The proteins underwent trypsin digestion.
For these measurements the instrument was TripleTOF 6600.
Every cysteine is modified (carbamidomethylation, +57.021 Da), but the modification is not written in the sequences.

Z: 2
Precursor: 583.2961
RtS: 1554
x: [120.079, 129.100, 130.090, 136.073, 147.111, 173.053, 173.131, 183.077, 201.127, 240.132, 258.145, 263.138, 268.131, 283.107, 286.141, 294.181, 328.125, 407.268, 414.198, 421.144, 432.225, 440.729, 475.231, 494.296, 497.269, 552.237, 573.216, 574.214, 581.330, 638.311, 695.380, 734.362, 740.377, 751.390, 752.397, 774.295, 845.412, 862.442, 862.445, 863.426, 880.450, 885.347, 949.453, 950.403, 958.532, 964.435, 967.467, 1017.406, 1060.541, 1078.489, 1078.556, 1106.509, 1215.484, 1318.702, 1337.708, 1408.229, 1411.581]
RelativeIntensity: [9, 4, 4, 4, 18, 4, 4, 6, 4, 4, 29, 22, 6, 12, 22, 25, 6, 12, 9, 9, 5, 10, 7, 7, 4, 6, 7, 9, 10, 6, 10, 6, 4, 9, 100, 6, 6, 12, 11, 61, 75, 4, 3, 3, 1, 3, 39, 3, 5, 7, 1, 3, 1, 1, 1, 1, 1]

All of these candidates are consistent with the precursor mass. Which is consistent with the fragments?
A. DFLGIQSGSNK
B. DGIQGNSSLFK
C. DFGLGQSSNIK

Candidate B: DGIQGNSSLFK. Match counts for b and y ions: 1 for A, 13 for B and 1 for C.

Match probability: 99%
What each peak is: 120.079 [imm F], 147.111 [y1], 173.053 [b2], 258.145 [a3], 268.131 [b3-H2O], 286.141 [b3], 294.181 [y2], 407.268 [y3], 414.198 [b4], 440.729 [y8++], 494.296 [y4], 497.269 [y9++], 581.330 [y5], 695.380 [y6], 752.397 [y7], 862.442 [y8-H2O], 863.426 [y8-NH3], 880.450 [y8]